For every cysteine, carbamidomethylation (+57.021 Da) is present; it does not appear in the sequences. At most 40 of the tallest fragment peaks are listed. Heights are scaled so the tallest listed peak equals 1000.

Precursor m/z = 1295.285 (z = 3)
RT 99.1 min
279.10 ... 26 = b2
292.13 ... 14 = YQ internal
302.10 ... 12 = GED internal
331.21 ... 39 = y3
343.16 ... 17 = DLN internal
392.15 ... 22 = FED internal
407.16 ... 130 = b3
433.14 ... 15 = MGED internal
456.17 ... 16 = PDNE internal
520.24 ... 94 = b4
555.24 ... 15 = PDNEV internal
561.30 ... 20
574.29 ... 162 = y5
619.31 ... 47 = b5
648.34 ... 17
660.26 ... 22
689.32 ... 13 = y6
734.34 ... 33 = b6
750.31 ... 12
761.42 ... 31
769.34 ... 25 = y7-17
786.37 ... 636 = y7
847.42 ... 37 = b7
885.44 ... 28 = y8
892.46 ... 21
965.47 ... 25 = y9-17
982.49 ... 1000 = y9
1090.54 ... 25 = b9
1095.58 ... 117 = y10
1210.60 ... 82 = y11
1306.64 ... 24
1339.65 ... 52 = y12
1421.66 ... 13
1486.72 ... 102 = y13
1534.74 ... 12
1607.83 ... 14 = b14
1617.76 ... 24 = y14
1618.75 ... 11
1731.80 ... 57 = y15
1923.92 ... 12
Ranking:
- DYQLVDIKDGFLSLMGEDLNMFEDIPVPDNEVGR, probability 0.99
Formula: C171H263N41O58S2
Share of listed intensity explained: 94%
Backbone bonds with an ion: 20 of 33
From protein: Eukaryotic translation initiation factor 5A (G4VDD2)
Position in protein: 90-123

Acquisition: Species: Schistosoma mansoni. The sample: material: esophageal fragment; time: adult, 45 days after mouse infection. Digestion of the proteins employed trypsin.